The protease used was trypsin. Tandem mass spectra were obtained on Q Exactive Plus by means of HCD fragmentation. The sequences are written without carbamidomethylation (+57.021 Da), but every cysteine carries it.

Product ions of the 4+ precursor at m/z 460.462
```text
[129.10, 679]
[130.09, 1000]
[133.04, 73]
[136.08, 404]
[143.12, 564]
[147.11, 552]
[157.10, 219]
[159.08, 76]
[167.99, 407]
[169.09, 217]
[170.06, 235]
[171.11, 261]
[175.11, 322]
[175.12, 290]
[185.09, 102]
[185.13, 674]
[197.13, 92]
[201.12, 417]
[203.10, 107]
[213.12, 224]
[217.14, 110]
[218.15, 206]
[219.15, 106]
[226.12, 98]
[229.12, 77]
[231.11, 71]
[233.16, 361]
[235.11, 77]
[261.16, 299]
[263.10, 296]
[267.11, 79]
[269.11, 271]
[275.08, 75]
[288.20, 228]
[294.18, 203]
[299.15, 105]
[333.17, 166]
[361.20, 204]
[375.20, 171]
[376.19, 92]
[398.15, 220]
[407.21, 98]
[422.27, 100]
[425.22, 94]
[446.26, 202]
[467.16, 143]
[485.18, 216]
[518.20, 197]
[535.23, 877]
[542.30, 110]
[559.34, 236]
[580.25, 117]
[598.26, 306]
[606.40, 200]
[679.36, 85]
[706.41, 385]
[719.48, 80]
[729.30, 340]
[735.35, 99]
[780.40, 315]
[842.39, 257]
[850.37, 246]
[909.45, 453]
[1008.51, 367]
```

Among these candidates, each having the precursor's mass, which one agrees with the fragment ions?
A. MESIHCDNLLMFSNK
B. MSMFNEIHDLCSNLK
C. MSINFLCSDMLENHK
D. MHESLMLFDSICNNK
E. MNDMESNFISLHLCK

D (MHESLMLFDSICNNK).

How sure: firm
Fragment ions:
mz,ion
147.11,y1
261.16,y2
375.20,y3
535.23,y4
735.35,y6
850.37,y7
269.11,b2
398.15,b3
485.18,b4
598.26,b5
729.30,b6
842.39,b7
129.10,y1-H2O
130.09,y1-NH3
518.20,y4-NH3
467.16,b4-H2O
580.25,b5-H2O
376.19,int. LFD
133.04,immonium C(cam)